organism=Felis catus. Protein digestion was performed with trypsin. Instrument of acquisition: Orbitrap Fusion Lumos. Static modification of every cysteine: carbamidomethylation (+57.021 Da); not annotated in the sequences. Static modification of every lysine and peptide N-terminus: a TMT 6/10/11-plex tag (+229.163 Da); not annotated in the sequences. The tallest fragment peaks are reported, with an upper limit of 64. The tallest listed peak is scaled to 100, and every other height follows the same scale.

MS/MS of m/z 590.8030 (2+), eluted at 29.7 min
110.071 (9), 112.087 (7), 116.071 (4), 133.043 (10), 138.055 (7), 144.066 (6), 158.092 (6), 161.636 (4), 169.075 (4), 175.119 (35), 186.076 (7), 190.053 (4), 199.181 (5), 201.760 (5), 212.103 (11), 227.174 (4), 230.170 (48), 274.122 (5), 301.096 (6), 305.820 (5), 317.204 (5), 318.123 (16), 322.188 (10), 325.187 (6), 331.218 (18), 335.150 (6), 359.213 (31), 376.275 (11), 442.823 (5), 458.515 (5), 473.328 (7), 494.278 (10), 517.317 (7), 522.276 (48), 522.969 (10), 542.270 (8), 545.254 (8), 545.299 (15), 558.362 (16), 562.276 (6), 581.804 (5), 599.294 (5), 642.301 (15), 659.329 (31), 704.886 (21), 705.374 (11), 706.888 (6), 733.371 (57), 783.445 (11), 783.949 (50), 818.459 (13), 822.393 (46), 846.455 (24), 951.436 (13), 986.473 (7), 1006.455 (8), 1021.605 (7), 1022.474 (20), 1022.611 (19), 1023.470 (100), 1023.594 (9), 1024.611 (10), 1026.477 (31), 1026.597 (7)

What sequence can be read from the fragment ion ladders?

For precursor m/z 590.8030 and charge 2+: neutral mass 1179.591 Da.

y series, read from the C-terminus, beginning at water plus a proton (19.018):
y1 175.119: +156.101 = R
y2 335.150: +160.031 = C(+57.02)
y4 562.276: +227.126 = possibly A + R, or L/I + N, or Q + V (order not shown)
y5 659.329: +97.053 = P
y6 822.393: +163.064 = Y
Subtracting the last y ion from MH+: 358.21 = E with the terminal +229.16

For the b series, read from the N-terminus and start from a proton (1.007):
b1 359.213: +358.206 = E with the terminal +229.16
b2 522.276: +163.063 = Y
b4 733.371: +211.095 = possibly N + P (order not shown)
b5 846.455: +113.084 = L/I
From the final b ion to the full peptide (MH+, water subtracted): 316.13 = possibly C(+57.02) + R (order not shown)

Given the precursor mass, the b ion at 733.371 and the y ion at 562.276 break bonds that are 114.04 apart: N

With a calculated mass of 1179.591 Da, EYPNLCR is the matched peptide. Note that the steps do not separate L from I.

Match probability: 99%
Ions assigned:
immonium R-NH3: 112.087
immonium C(cam): 133.043
y1-NH3: 158.092
y1: 175.119
tag ion: 230.170
y2-NH3: 318.123
int(PNL): 325.187
a1: 331.218
y2: 335.150
b1: 359.213
a2: 494.278
b2: 522.276
y4-NH3: 545.254
y4: 562.276
y5-NH3: 642.301
y5: 659.329
a4: 705.374
b4: 733.371
a5: 818.459
y6: 822.393
b5: 846.455